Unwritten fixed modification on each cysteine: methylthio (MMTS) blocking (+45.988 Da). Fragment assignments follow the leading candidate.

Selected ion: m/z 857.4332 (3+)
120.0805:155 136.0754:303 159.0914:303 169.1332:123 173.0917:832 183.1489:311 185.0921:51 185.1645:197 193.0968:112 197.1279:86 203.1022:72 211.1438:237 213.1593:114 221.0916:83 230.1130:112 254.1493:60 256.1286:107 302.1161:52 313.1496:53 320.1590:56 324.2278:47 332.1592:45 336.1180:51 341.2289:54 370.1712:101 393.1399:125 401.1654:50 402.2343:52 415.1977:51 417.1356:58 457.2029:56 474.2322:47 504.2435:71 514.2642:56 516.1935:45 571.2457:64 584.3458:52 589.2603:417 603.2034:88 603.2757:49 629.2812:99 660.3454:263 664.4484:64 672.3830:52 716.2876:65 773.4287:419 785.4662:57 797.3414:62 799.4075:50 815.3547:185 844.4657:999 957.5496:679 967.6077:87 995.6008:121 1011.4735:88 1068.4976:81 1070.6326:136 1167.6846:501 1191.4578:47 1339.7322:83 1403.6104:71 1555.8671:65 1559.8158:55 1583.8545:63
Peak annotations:
y2 +PG 173.09
y3 +F 320.16
y5 +PS 504.24
y6 +R 660.35
y7 +I 773.43
y8 +A 844.47
y9 +I 957.55
y10 +L 1070.63
y11 +P 1167.68
y11^2 584.35
y13 +GD 1339.73
y15 +GY 1559.82
b2 +VL 213.16
b4 +WD 514.26
b7 +DGE 815.35
b9 +PV 1011.47
b10 +G 1068.50
b13 +YGD 1403.61
b7-H2O 797.34
a2 185.16
int(PV-CO) 169.13
int(PL-CO) 183.15
int(PS) 185.09
int(GY-CO) 193.10
int(PV) 197.13
int(PL) 211.14
int(GY) 221.09
int(PVG) 254.15
int(PLI) 324.23
int(PSF) 332.16
int(YGD) 336.12
int(AIR) 341.23
int(GYGD) 393.14
int(LWD) 415.20
int(PVGYG) 474.23
int(PVGYGD) 589.26
int(PLIAIR) 664.45
imm F 120.08
imm Y 136.08
imm W 159.09
Suggested sequence: VLWDDGEPVGYGDPLIAIRPSFPG (99%)
Molecular formula: C120H176N28O35 | Calculated mass: 2569.2853 Da | From protein: Lipoyl-binding domain-containing protein (AXG93_1335s1120, A0A176W7L6) | Location: 273-296 | Organism: Marchantia polymorpha | Neutral mass: 2569.278 Da | Order not fixed by the main ion series: V1-L2, W3-D4, D5-E7, P8-V9, G12-D13, P20-S21, P23-G24

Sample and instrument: The sample was sourced from Marchantia polymorpha. Proteins were proteolysed with trypsin. Note that the data were acquired on Orbitrap Exploris 480 with HCD fragmentation.